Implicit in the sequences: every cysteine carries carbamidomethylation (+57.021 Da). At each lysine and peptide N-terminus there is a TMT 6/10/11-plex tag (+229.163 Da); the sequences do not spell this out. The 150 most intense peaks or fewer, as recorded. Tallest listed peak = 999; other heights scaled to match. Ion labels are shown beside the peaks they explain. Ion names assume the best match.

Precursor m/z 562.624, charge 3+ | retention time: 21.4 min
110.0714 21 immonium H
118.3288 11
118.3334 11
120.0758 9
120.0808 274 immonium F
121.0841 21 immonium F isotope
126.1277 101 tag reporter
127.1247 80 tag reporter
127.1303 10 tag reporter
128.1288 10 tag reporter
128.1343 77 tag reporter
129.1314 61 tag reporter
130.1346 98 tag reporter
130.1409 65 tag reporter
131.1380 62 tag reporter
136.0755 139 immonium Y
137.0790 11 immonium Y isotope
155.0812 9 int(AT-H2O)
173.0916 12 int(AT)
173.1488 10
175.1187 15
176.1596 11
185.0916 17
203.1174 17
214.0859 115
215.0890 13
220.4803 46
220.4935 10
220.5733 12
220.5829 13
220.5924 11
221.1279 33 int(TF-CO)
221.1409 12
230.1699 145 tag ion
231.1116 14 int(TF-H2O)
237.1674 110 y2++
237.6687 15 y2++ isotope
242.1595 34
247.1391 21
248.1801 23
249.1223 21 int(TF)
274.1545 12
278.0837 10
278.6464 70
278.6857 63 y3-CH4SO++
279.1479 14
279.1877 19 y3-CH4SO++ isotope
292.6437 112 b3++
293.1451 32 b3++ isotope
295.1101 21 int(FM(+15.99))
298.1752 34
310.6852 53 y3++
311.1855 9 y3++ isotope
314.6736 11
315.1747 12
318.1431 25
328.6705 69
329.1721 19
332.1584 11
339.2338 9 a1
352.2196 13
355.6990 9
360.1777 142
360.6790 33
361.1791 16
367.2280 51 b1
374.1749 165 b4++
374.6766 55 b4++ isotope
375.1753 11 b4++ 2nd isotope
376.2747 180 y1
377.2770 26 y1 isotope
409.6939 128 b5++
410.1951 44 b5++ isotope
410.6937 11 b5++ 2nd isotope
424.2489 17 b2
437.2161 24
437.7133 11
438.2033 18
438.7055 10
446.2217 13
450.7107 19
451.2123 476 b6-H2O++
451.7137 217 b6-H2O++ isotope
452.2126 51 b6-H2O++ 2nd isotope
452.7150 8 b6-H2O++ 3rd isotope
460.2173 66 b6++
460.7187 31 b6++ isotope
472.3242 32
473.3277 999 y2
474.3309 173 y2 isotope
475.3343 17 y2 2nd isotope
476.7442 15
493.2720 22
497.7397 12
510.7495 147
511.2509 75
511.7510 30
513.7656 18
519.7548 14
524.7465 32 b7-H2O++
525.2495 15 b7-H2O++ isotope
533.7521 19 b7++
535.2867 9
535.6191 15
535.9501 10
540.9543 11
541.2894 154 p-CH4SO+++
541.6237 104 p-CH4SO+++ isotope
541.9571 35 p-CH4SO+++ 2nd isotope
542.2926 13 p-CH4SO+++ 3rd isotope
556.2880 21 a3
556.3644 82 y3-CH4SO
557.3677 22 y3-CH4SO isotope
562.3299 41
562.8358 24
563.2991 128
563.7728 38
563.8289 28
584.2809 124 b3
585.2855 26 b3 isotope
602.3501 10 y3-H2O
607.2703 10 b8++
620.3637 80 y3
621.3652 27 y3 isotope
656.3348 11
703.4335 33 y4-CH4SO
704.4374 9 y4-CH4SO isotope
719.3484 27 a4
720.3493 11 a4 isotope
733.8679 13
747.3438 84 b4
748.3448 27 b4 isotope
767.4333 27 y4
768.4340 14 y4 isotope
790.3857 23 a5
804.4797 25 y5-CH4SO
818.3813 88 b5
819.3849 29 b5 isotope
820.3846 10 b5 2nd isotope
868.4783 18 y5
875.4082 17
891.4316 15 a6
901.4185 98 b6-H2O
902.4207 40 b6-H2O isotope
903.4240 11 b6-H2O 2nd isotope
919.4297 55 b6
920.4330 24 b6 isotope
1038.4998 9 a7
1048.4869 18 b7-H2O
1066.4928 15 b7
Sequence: HGCYATFM(+15.99)PK [99%]
Mods: oxidation on M8
Elemental formula: C70[13C]8H118N16[15N]2O19S2
Monoisotopic mass: 1684.8471 Da
Backbone bonds with an ion: 9 of 9
Protein: Glutamine synthetase (DQK91_03950, A0A6P1ZJN8)
Precursor neutral mass: 1684.850 Da

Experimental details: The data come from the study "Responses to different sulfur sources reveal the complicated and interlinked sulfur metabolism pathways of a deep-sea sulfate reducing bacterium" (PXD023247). The sample material stems from Oceanidesulfovibrio marinus. Conditions of this sample: run type: fraction series; strain: CS1; material: cells. The enzyme used for digestion was trypsin. Acquisition details: instrument Q Exactive Plus, fragmentation HCD.